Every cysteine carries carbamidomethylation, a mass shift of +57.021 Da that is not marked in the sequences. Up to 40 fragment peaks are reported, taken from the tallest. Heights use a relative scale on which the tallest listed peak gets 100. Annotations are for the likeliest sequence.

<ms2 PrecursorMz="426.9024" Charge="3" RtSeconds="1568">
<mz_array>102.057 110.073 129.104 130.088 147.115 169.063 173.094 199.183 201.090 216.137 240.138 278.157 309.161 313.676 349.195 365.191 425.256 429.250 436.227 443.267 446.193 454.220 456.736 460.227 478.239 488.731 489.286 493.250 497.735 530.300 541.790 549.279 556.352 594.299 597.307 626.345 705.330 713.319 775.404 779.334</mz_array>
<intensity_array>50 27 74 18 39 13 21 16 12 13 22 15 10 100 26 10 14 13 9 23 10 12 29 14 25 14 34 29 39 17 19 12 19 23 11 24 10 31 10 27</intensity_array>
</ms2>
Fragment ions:
y1 +K 147.115
y3 +M(+15.99)A 365.191
y4 +A 436.227
y5 +G 493.250
y6 +T 594.299
b4 443.267
b5 +I 556.352
y1-18 129.104
y1-17 130.088
y5-64 429.250
y6-64 530.300
y7-18 705.330
b4-18 425.256
E immonium 102.057
Best hit: KNVTIETGAM(+15.99)AK
Probability: 99%
Modified residues: oxidation on M10; Chemical formula: C53H95N15O19S; Matched intensity: 37%; Cleavages seen: 7 of 11; Protein match: Dihydrolipoyl dehydrogenase (lpdA, A0A7Z8G4T7)
Probable second peptide in the scan: EGVSKDDAEAMK (3+, m/z 427.20): y2 278.157, y3 349.195, y4 478.239, y5 549.279, y7 779.334

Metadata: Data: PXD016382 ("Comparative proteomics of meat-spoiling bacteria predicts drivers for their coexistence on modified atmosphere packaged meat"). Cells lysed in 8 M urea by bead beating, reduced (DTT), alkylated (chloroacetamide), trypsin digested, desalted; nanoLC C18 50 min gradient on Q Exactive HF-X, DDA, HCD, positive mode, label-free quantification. Recorded for this sample: material: bacterial cells; medium: meat simulation medium; time: exponential growth phase. The protease used was trypsin. Spectra were acquired by HCD fragmentation; the instrument was Q Exactive HF-X.